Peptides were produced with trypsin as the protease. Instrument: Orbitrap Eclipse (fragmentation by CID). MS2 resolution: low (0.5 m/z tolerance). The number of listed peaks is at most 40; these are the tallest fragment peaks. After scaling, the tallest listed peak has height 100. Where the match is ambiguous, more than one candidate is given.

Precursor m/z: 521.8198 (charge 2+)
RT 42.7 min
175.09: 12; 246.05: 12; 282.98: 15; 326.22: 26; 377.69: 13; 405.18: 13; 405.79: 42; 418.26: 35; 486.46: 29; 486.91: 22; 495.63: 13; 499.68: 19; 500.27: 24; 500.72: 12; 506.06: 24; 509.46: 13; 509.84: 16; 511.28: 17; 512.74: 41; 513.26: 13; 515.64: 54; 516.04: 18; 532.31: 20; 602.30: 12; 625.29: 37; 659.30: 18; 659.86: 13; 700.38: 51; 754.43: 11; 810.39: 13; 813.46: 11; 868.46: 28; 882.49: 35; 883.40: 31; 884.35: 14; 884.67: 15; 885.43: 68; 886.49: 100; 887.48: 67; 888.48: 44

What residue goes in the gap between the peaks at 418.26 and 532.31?
It works out to 114.05, which fits asparagine (N) (residue mass 114.04).

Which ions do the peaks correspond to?
175.09: y1; 246.05: y2; 511.28: y5; 625.29: y6; 418.26: b1; 532.31: b2; 700.38: b4; 868.46: b6; 326.22: y3-NH3; 512.74: prec-H2O++

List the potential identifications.
1. [TMTpro]-INPAPAR - 0.99

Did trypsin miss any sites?
No, none.

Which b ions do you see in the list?
b1, b2, b4 and b6.

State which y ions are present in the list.
y1, y2, y5 and y6.

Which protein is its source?
HutD-family protein (KY5_8115c, A0A291QNM6), residues 196 to 202.